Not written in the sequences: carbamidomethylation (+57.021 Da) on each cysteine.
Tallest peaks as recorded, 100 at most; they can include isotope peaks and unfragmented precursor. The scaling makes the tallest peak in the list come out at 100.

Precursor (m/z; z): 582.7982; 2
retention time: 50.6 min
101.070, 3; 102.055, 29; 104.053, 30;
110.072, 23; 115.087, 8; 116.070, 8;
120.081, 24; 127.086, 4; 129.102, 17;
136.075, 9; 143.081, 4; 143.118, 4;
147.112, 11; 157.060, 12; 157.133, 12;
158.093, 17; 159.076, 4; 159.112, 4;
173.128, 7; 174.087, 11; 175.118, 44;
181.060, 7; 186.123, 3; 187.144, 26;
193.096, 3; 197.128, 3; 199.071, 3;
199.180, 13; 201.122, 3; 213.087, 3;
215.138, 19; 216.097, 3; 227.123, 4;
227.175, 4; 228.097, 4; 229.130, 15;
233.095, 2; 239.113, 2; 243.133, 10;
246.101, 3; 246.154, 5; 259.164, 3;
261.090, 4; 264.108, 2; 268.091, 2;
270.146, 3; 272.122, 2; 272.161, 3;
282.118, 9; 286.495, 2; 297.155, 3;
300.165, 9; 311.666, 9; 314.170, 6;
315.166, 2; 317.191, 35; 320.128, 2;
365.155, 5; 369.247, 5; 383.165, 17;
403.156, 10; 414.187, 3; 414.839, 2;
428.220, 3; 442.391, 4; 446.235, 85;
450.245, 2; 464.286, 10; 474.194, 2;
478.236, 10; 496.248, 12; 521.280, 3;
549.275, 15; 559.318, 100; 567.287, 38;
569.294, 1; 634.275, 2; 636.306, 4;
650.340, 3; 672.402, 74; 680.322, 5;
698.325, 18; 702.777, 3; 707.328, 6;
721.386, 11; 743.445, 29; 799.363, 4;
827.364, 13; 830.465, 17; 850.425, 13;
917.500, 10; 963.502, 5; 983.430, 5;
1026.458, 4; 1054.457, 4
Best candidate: NSIEAADFGIK
Probability: 90%
Chemical formula: C51H81N13O18; Mass error: -0.3 ppm; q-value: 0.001; From protein: Membrane transport protein MMPL domain-containing protein (HMPREF9195_00721, A0AA87TFE7); Protein positions: 611-621
Marked peaks: 102.06 = immonium E, 120.08 = immonium F, 129.10 = y1-H2O, 850.43 = y8, 721.39 = y7, 147.11 = y1, 174.09 = a2, 464.29 = y4, 963.50 = y9, 297.16 = b3-H2O, 650.34 = y6, 315.17 = b3

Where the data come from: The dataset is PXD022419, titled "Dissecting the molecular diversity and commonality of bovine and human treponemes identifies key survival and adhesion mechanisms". Recorded for this sample: material: cell pellet. Peptides were generated by digestion with trypsin. Mass spectrometer: Q Exactive.